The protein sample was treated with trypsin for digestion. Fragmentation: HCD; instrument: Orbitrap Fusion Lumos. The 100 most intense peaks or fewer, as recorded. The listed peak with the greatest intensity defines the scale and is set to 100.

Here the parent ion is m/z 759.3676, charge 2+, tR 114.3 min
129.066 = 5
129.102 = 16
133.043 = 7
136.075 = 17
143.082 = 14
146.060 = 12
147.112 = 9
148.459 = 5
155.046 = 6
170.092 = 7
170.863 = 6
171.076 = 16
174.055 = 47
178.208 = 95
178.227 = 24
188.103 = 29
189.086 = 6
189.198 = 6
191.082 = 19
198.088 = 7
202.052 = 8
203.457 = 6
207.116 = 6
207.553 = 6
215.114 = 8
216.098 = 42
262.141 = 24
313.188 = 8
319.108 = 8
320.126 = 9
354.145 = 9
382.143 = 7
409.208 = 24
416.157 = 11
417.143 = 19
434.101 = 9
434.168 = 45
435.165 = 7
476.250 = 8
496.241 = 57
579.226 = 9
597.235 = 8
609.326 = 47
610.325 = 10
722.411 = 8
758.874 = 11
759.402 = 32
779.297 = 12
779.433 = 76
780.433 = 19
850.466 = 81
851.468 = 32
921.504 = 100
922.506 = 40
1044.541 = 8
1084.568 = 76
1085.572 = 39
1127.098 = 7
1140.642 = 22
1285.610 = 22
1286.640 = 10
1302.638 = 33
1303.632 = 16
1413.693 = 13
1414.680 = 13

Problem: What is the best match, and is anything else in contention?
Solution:
  NTW[Dioxidation]YAAGILSFDK - high

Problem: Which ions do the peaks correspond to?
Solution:
  129.066 int. AG
  129.102 y1-H2O
  136.075 immonium Y
  143.082 int. AA
  147.112 y1
  188.103 a2
  198.088 b2-H2O
  216.098 b2
  262.141 y2
  313.188 int. AAGI
  320.126 int. TW[Dioxidation]
  354.145 int. W[Dioxidation]Y-CO
  382.143 int. W[Dioxidation]Y
  409.208 y3
  416.157 b3-H2O
  417.143 b3-NH3
  434.168 b3
  496.241 y4
  579.226 b4-H2O
  597.235 b4
  609.326 y5
  610.325 y5 13C
  722.411 y6
  779.297 b7-NH3
  779.433 y7
  780.433 y7 13C
  850.466 y8
  851.468 y8 13C
  921.504 y9
  922.506 y9 13C
  1084.568 y10
  1085.572 y10 13C
  1285.610 y11-NH3
  1302.638 y11
  1303.632 y11 13C